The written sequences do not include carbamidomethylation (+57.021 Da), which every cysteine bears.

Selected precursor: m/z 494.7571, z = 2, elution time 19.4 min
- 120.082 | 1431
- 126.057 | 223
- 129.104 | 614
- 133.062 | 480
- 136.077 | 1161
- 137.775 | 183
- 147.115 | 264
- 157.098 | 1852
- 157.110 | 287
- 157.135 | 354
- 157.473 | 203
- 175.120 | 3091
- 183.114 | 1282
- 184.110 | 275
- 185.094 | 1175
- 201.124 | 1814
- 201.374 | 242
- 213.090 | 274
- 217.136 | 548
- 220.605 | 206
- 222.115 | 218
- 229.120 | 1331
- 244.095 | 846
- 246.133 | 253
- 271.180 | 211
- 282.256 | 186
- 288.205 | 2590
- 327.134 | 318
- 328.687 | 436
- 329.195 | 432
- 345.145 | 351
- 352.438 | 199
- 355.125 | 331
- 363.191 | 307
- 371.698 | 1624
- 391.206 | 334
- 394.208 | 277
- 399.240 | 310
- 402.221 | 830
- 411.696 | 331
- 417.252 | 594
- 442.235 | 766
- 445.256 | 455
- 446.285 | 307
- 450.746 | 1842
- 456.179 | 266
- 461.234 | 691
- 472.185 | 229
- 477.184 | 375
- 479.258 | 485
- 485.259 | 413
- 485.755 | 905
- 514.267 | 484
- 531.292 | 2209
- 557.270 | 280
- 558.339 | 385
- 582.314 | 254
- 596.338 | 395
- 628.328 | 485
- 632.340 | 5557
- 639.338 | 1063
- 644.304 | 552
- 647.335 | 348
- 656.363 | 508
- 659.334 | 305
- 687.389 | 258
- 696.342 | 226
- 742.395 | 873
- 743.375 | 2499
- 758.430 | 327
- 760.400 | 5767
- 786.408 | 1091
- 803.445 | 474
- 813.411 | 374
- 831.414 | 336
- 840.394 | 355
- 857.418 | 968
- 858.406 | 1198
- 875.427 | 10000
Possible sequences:
* IDQTNEIR (very high)
Chemical formula: C40H69N13O16 | Error: +1.1 ppm | Intensity explained: 60% | Order not fixed by the main ion series: none
Assignments: 157.110 = y1-H2O; 175.120 = y1; 201.124 = a2; 229.120 = b2; 244.095 = DQ internal; 271.180 = y2-NH3; 288.205 = y2; 327.134 = DQT-H2O internal; 345.145 = DQT internal; 371.698 = y6-H2O++; 399.240 = y3-H2O; 417.252 = y3; 485.755 = precursor-H2O++; 514.267 = y4-NH3; 531.292 = y4; 632.340 = y5; 742.395 = y6-H2O; 743.375 = y6-NH3; 760.400 = y6; 857.418 = y7-H2O; 858.406 = y7-NH3; 875.427 = y7

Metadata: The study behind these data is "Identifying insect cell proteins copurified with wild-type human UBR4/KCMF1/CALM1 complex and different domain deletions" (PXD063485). The sample is from Trichoplusia ni. The sample: strain: High Five cells; material: purified recombinant human UBR4/KCMF1/CALM1 complex with copurified insect proteins; extract: HisTrap affinity and size-exclusion purification. Enzyme: trypsin. Precursors were fragmented using HCD; instrument: Orbitrap Exploris 480.